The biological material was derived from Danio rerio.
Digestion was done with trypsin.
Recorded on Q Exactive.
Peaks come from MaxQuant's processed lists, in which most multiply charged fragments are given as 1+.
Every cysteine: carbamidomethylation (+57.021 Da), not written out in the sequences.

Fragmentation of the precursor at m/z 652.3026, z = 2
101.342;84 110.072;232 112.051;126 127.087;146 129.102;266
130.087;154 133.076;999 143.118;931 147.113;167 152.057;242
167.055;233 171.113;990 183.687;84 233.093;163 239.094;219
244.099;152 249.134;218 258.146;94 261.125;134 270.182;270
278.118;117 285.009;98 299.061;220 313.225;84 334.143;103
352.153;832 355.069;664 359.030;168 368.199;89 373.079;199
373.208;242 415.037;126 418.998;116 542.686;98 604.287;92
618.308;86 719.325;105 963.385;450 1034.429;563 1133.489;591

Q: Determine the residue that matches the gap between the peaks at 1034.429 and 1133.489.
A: A residue mass of 99.068, that of valine (V), matches the observed gap of 99.060.

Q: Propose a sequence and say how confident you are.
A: {"AVVADEDGSSPEK": "almost certain"}

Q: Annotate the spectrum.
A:
ion	m/z
y(1)-H2O	129.102
y(1)-NH3	130.087
a(2)	143.118
y(1)	147.113
b(2)	171.113
y(2)-H2O	258.146
b(3)	270.182
y(3)	373.208
y(6)	604.287
y(7)	719.325
y(9)	963.385
y(10)	1034.429
y(11)	1133.489

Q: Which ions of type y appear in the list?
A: y1, y3, y6, y7, y9, y10 and y11.